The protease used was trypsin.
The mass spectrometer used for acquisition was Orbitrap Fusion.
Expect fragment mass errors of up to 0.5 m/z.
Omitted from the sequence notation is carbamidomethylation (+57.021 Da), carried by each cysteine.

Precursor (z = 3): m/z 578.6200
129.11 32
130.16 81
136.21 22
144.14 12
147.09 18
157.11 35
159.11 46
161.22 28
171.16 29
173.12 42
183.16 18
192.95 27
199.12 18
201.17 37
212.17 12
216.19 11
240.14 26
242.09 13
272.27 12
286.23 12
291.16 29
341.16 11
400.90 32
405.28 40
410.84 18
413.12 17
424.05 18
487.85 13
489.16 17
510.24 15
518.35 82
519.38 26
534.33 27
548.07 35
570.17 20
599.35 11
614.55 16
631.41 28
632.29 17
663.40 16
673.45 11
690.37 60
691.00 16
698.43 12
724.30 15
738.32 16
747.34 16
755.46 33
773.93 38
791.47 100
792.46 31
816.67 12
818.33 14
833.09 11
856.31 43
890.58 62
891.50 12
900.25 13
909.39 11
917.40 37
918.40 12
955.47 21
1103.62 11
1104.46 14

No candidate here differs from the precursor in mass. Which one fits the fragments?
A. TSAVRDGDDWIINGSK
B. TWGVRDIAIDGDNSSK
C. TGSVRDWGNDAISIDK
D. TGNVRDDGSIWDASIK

A, that is, TSAVRDGDDWIINGSK. Matches among the b and y ions: 10 for A, 5 for B, 3 for C and 6 for D.

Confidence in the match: confident
Interpreted peaks: 129.11 = y1-18; 147.09 = y1; 159.11 = immonium W; 161.22 = a2; 216.19 = y2-18; 242.09 = b3-18; 291.16 = y3; 341.16 = b4-18; 405.28 = y4; 518.35 = y5; 519.38 = y5 M+1; 631.41 = y6; 917.40 = b9; 918.40 = b9 M+1; 1103.62 = b10; 1104.46 = y10